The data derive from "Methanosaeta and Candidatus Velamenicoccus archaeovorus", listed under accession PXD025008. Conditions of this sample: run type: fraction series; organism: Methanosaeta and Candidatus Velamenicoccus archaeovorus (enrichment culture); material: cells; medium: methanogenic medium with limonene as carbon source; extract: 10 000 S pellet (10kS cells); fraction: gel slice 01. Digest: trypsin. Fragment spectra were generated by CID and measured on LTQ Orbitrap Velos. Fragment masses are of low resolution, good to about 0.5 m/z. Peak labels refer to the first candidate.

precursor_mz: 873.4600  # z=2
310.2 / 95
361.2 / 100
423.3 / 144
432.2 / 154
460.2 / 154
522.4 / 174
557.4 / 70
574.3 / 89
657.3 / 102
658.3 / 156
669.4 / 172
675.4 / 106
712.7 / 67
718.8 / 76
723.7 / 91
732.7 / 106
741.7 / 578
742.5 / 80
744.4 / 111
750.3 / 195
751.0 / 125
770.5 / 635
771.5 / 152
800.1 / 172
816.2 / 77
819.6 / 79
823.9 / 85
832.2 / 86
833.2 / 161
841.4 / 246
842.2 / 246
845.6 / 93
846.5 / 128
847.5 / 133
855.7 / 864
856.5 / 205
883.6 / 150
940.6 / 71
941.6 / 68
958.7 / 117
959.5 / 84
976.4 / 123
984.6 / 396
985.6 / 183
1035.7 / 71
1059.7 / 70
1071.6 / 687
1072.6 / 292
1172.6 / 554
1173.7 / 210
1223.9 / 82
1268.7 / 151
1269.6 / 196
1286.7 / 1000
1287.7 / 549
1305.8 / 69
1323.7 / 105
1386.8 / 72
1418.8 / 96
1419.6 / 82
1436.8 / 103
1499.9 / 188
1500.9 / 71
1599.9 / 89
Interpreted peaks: y2 +YK = 310.2, y3 +L = 423.3, y4 +V = 522.4, y5 +M(+15.99) = 669.4, y6 +T = 770.5, y7 +I = 883.6, y8 +T = 984.6, y9 +S = 1071.6, y10 +T = 1172.6, y11 +N = 1286.7, y14 +GGV = 1499.9, y14²⁺ = 750.3, y15²⁺ +V = 800.1, b4 = 361.2, b5 +V = 460.2, b6 +N = 574.3, b7 +T = 675.4, b10 +STI = 976.4, b13 +TM(+15.99)V = 1323.7, b14 +L = 1436.8, b15 +Y = 1599.9, y11-H2O = 1268.7, y11-NH3 = 1269.6, y14-H2O²⁺ = 741.7, b6-NH3 = 557.4, b7-H2O = 657.3, b7-NH3 = 658.3, b8-H2O = 744.4, b9-NH3 = 846.5, b11-H2O = 1059.7, b13-H2O = 1305.8, b14-H2O = 1418.8, a5 = 432.2, y6+i = 771.5, y8+i = 985.6, y9+i = 1072.6, y10+i = 1173.7, y11+i = 1287.7, b14-H2O+i = 1419.6, y14+i = 1500.9
Ranked matches: {"FVGGVNTSTITM(+15.99)VLYK": "99%"}
Mods: oxidation on M12
Elemental formula: C79H128N18O24S
Calculated monoisotopic mass: 1744.9070 Da
Precursor mass error: -0.9 ppm
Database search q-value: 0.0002
Measured neutral mass: 1744.905 Da